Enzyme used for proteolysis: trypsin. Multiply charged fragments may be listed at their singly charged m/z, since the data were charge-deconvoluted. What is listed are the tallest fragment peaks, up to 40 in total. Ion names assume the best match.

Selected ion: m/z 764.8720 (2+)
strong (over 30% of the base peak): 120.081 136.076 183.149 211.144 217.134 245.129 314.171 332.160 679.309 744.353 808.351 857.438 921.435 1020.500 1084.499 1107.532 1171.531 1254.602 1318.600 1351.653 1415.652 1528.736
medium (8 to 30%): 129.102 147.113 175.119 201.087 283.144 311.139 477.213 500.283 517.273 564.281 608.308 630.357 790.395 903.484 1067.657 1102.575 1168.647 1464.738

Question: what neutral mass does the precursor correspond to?
Computed: 1527.729 Da. Method: (m/z − 1.00728) × 2.

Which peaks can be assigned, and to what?
120.081 imm. F | 136.076 imm. Y | 175.119 y1 | 183.149 a2 | 211.144 b2 | 217.134 internal-PF-CO | 245.129 internal-PF | 332.160 internal-PFS | 500.283 y4-CH4SO | 564.281 y4 | 608.308 b5 | 679.309 y5 | 744.353 y6-CH4SO | 808.351 y6 | 857.438 y7-CH4SO | 921.435 y7 | 1020.500 y8-CH4SO | 1084.499 y8 | 1107.532 y9-CH4SO | 1171.531 y9 | 1254.602 y10-CH4SO | 1318.600 y10 | 1351.653 y11-CH4SO | 1415.652 y11 | 1528.736 p

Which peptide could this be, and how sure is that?
IPFSYLEDIQ[+0.9840]M[+15.9949]R
P(correct): 95%
Could also be: none

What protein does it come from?
Vesicle-associated membrane protein 714 isoform X1 (LOC104237012, A0A1U7XR09, Nicotiana sylvestris), residues 75 to 86; number of other genes with the same peptide: 2.